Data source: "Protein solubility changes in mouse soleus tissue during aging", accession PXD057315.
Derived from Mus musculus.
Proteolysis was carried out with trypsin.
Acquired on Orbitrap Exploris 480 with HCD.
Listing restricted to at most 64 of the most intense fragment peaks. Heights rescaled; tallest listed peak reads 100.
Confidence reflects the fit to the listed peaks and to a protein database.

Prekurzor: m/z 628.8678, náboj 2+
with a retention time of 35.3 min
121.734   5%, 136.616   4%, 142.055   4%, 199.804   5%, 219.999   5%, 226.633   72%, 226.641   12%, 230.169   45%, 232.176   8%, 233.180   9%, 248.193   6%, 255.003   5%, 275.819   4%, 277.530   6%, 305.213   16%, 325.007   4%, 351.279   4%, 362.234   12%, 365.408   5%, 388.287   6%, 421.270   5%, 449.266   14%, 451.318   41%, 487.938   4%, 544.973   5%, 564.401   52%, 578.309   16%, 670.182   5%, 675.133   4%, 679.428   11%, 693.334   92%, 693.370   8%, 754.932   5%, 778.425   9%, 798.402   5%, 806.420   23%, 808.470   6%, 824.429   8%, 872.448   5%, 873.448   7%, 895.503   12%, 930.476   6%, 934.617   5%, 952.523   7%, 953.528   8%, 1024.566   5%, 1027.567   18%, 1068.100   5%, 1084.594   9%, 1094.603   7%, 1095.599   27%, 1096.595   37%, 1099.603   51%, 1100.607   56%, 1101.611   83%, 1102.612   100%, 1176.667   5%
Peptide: (ac)-HVLWDLK(tmtpro), probability 85%
Mods: acetylation on the N-terminus and a TMTpro tag on K7; Precursor error: -3.1 ppm; Share of listed intensity explained: 26%; Bonds covered: 3 of 6; Protein match: Sterile alpha motif domain-containing protein 9-like (Samd9l, Q69Z37); Protein positions: 744-750; Protein's organism: Mus musculus; Measured neutral mass: 1255.721 Da; Residues whose order the peaks leave open: H1-W4
Explained peaks: {"305.213": "intact tag", "451.318": "y1", "564.401": "y2", "578.309": "b4", "679.428": "y3", "693.334": "b5", "778.425": "a6", "806.420": "b6"}